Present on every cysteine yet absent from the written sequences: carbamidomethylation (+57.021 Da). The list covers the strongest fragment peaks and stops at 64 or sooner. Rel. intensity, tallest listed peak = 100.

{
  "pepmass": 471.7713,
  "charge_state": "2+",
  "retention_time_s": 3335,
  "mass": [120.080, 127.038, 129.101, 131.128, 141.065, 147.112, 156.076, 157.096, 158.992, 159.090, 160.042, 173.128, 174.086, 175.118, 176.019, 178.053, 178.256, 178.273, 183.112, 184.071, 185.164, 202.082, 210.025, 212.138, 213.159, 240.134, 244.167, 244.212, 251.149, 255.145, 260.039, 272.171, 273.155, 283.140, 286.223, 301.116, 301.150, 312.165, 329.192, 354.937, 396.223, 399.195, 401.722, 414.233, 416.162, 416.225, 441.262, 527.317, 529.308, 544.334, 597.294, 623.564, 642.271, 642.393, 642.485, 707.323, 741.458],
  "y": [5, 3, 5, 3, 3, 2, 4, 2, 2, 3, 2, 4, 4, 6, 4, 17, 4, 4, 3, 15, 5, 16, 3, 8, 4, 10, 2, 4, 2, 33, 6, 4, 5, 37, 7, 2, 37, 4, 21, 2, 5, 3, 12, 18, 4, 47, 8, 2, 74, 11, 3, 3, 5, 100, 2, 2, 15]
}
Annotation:
* 175.118 = y1 +R
* 272.171 = y2 +P
* 329.192 = y3 +G
* 416.225 = y4 +S
* 529.308 = y5 +L
* 642.393 = y6 +L
* 741.458 = y7 +V
* 202.082 = b2 +[Carbamyl]-GT
* 301.150 = b3 +V
* 414.233 = b4 +L
* 527.317 = b5 +L
* 255.145 = y2-NH3
* 312.165 = y3-NH3
* 399.195 = y4-NH3
* 184.071 = b2-H2O
* 283.140 = b3-H2O
* 396.223 = b4-H2O
* 174.086 = a2
* 273.155 = a3
* 185.164 = VL-CO internal
* 213.159 = VL internal
Assignment: [Carbamyl]-GTVLLSGPR
P(correct): 85%
Also possible: none
PTMs: carbamylation on the N-terminus | Calculated monoisotopic mass: 941.5294 Da | Explained intensity: 73% | Protein: Large ribosomal subunit protein eL18 (Rpl18, P35980) | Location: 135-143 | Precursor neutral mass: 941.528 Da | Order taken from the database: G1-T2

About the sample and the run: The sample analysed here came from Mus musculus. Recorded for this sample: material: brain; time: adult; extract: 80S ribosome (monosome) proteins. Digestion protease: trypsin. Instrument: Orbitrap Fusion Lumos, HCD.